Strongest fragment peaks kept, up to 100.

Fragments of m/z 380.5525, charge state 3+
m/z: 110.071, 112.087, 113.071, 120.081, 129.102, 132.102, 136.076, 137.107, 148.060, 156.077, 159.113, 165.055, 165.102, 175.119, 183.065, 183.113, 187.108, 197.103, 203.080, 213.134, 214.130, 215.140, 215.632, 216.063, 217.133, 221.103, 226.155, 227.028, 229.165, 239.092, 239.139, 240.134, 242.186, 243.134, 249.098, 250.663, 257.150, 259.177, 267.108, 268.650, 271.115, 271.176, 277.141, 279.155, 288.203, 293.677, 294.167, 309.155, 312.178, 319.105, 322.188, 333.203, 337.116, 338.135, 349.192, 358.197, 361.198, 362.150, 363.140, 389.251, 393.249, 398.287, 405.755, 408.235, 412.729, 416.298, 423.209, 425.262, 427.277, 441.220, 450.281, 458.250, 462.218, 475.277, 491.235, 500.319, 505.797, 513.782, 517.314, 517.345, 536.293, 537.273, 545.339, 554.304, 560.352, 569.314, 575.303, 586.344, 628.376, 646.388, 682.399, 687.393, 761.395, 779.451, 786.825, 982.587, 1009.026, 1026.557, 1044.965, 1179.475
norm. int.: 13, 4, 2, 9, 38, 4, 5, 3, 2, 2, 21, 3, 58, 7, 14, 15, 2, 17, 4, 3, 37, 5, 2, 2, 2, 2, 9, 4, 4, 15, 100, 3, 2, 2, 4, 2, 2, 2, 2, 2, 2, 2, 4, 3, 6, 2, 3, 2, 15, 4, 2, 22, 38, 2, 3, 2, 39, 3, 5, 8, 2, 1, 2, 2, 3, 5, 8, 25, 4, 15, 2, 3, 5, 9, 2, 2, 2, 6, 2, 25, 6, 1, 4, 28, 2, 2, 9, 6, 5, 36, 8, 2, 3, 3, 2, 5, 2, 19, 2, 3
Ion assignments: {"y1": 132.10, "y2": 288.20, "y3": 425.26, "y3²⁺": 213.13, "y4": 554.30, "y5": 682.40, "y6": 779.45, "b2": 214.13, "b3": 361.20, "b4": 458.25, "b5": 586.34, "b5²⁺": 293.68, "b6²⁺": 358.20, "y2-NH3": 271.18, "y3-NH3": 408.24, "y4-H2O": 536.29, "y4-NH3": 537.27, "y4-H2O²⁺": 268.65, "b2-NH3": 197.10, "b4-NH3": 441.22, "b5-NH3": 569.31, "b6-H2O²⁺": 349.19, "a3": 333.20, "internal EHR": 423.21, "Imm-H": 110.07, "Imm-R-NH3": 112.09, "Imm-F": 120.08}
Possible peptides: {"GRFPKEHRI": "99%"}
Molecular formula: C51H82N18O12
Error: -0.3 ppm
Explained intensity: 31%
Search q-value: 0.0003
Source protein: Carboxypeptidase M (CPM, P14384)
Species: Homo sapiens
Precursor neutral mass: 1138.636 Da

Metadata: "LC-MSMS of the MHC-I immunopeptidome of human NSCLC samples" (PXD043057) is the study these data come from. The sample under study is from Homo sapiens. The sample: material: lung tumor tissue; clinical group: non-small cell lung carcinoma; extract: MHC class I immunoprecipitation (W6/32), eluted peptides. The peptides were not produced by a protease digestion step. The mass spectrometer used for acquisition was orbitrap.